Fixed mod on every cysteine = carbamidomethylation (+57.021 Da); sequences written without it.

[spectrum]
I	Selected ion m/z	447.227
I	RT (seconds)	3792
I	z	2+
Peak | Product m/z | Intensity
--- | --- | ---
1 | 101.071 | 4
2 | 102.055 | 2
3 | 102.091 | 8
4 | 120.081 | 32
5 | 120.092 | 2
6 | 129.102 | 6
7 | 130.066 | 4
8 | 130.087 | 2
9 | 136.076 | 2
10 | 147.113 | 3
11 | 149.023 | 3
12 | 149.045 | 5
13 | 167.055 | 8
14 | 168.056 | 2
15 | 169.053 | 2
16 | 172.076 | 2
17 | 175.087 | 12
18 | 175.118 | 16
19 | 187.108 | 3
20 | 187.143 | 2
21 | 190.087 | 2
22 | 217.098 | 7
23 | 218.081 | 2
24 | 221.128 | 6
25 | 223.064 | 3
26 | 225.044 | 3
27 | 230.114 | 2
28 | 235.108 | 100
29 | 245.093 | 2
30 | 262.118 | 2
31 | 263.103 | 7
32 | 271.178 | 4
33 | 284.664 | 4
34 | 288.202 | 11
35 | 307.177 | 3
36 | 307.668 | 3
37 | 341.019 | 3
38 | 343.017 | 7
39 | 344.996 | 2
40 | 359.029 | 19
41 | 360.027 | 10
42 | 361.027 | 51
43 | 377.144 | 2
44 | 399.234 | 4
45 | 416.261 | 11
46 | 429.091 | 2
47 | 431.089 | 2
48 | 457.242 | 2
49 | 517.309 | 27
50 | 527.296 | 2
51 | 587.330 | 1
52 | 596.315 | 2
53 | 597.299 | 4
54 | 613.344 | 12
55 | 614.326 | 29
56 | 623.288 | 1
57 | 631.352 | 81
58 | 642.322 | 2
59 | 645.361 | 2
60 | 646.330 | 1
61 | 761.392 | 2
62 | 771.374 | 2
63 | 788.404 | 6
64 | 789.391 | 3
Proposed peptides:
1. DFNTQLR: 0.99
Modifications: none
Theoretical neutral mass: 892.4403 Da
Backbone bonds with an ion: 5 of 6
Taxon: Saccharomyces cerevisiae
Neutral mass: 892.439 Da
Order taken from the database: D1-F2
Peak labels:
- y1, 175.12
- y2, 288.20
- y3, 416.26
- y4, 517.31
- y5, 631.35
- b2, 263.10
- b3, 377.14
- y2-17, 271.18
- y3-17, 399.23
- y5-18, 613.34
- y5-17, 614.33
- y5-18^2, 307.18
- y5-17^2, 307.67
- y6-17, 761.39
- b2-18, 245.09
- a2, 235.11
- int. TQ, 230.11
- int. FN, 262.12
- int. NTQL, 457.24
- Q immonium, 101.07
- F immonium, 120.08

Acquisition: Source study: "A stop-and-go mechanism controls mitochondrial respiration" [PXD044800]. Sample organism: Saccharomyces cerevisiae. Sample conditions: material: mitochondria. The digestion used trypsin. Mass spectrometer: Orbitrap Exploris 480.